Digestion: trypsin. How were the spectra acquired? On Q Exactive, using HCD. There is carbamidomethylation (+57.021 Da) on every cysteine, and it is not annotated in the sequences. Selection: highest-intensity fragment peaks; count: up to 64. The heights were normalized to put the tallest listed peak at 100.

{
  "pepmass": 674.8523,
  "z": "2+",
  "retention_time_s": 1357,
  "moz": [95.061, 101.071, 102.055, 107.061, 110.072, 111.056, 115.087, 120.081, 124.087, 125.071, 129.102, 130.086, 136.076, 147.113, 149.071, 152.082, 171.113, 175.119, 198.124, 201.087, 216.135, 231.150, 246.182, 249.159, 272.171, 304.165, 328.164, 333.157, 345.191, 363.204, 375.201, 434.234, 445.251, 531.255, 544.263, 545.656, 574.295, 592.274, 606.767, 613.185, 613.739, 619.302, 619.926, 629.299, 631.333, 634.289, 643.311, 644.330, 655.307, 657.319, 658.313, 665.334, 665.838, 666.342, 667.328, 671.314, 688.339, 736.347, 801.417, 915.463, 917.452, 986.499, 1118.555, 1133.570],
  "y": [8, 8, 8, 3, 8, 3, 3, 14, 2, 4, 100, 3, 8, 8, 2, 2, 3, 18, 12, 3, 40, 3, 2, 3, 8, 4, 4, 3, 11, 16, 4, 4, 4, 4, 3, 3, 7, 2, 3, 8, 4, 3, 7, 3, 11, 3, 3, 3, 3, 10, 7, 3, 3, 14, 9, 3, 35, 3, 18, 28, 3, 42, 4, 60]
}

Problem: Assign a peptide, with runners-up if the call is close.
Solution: SKFANLNEQAAR (0.99)

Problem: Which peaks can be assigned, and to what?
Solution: 1133.570 (y10+), 986.499 (y9+), 216.135 (b2+), 688.339 (y6+), 915.463 (y8+), 175.119 (y1+), 801.417 (y7+), 363.204 (b3+), 666.342 (prec-NH3++), 120.081 (imm(F)), 198.124 (b2-H2O+), 631.333 (y11++), 345.191 (b3-H2O+), 101.071 (imm(Q)), 102.055 (imm(E)), 574.295 (y5+), 531.255 (b5-NH3+), 434.234 (b4+), 445.251 (y4+), 333.157 (int(FAN)), 644.330 (b6-NH3+), 671.314 (y6-NH3+), 665.838 (prec-H2O++)

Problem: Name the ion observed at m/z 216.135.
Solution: m/z 216.135 corresponds to b2+, i.e. the first 2 residues (SK), charge 1+.

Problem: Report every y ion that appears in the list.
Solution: y1, y4, y5, y6, y7, y8, y9, y10 and y11.

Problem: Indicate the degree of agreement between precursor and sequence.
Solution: The calculated m/z is 674.8520, so the error is +0.4 ppm.